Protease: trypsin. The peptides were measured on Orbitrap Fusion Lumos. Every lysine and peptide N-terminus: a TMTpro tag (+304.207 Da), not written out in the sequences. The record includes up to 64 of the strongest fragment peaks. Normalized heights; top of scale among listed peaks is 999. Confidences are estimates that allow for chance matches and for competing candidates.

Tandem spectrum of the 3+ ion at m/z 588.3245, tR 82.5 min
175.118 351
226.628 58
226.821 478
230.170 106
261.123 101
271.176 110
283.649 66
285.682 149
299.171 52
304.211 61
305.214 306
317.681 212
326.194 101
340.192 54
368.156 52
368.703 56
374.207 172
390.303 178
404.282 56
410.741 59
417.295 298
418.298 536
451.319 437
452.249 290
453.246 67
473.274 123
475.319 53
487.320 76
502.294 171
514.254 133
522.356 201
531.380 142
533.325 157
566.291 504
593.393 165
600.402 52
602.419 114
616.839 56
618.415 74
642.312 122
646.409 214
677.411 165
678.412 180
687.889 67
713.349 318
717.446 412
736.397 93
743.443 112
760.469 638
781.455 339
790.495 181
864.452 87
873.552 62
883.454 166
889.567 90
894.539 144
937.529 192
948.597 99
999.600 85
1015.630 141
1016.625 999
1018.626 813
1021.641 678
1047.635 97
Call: LS(fo)IAYGIAQAMHR
Reliability: 0.90
Runners-up: nothing close
Mods: formylation on S2 | Bonds covered: 10 of 12 | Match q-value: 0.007 | Stretches of unproven order: A10-H12
Peak identities: 175.118 y1; 305.214 cleaved tag; 390.303 a1; 418.298 b1; 514.254 y4; 533.325 b2; 618.415 a3; 642.312 y5; 646.409 b3; 713.349 y6; 717.446 b4; 883.454 y8; 937.529 b6